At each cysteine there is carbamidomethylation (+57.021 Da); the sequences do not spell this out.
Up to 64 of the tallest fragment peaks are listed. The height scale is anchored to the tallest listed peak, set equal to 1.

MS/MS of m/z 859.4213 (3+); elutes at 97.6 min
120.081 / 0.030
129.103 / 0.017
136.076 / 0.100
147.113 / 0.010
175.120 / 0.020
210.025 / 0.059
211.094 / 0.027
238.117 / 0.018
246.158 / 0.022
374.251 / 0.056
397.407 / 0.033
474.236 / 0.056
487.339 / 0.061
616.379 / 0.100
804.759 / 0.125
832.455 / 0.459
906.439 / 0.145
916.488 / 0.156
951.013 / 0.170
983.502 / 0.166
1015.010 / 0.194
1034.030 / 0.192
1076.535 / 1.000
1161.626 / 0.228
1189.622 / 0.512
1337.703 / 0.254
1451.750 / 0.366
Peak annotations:
b10	1076.535
b11	1189.622
y7	832.455
a11	1161.626
y17++	1015.010
b8	906.439
y5	616.379
imm. Y	136.076
y4	487.339
y3	374.251
imm. F	120.081
y2	246.158
y1	175.120
Interpretation: [-17.0265]-QATYTTTRLGIFNM[+15.9949]M[+15.9949]SEELKAR
Conf.: fairly confident
Formula: C110H178N30O37S2
Explained intensity: 64%
Cleavages seen: 10 of 21
Taxon: Chlamydomonas reinhardtii
Neutral mass: 2575.242 Da
Order not shown by the fragments: Q1-T5, T6-R8, L9-G10, F12-M15, S16-E17

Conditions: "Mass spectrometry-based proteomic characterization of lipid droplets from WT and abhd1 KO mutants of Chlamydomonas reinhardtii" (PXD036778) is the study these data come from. Sample species: Chlamydomonas reinhardtii. Sample details: material: isolated lipid droplets; treatment: nitrogen starvation; genotype: wild type. The protease used was trypsin. The peptides were measured on Q Exactive HF.